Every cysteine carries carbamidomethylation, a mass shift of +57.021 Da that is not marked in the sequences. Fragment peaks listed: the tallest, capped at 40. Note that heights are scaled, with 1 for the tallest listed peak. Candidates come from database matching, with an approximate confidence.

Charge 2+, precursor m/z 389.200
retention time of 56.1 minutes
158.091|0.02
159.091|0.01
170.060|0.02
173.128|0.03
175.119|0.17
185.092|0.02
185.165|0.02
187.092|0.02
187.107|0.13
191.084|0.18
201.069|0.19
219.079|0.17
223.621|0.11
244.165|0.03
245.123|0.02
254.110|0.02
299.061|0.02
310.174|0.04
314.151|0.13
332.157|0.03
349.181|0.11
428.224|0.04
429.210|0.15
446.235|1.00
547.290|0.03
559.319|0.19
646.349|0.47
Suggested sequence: MSLPSSR 99%
Modified residues: none
Explained intensity: 84%
Assigned peaks:
158.091|0.02 [y1-NH3]
159.091|0.01 [?]
170.060|0.02 [?]
173.128|0.03 [?]
175.119|0.17 [y1]
185.092|0.02 [int(PS)]
185.165|0.02 [?]
187.092|0.02 [?]
187.107|0.13 [?]
191.084|0.18 [a2]
201.069|0.19 [b2-H2O]
219.079|0.17 [b2]
223.621|0.11 [y4²⁺]
244.165|0.03 [?]
245.123|0.02 [y2-NH3]
254.110|0.02 [?]
299.061|0.02 [?]
310.174|0.04 [?]
314.151|0.13 [b3-H2O]
332.157|0.03 [y3-NH3]
349.181|0.11 [y3]
428.224|0.04 [y4-H2O]
429.210|0.15 [?]
446.235|1.00 [y4]
547.290|0.03 [?]
559.319|0.19 [y5]
646.349|0.47 [y6]

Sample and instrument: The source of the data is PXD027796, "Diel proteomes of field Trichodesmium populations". Sample details: organism: Trichodesmium; material: colonies of mixed morphology; setting: open ocean surface, subtropical Atlantic; extract: SDS protein extract, tryptic digest. Peptides were generated by digestion with trypsin. The experiment used Q Exactive HF as its mass spectrometer.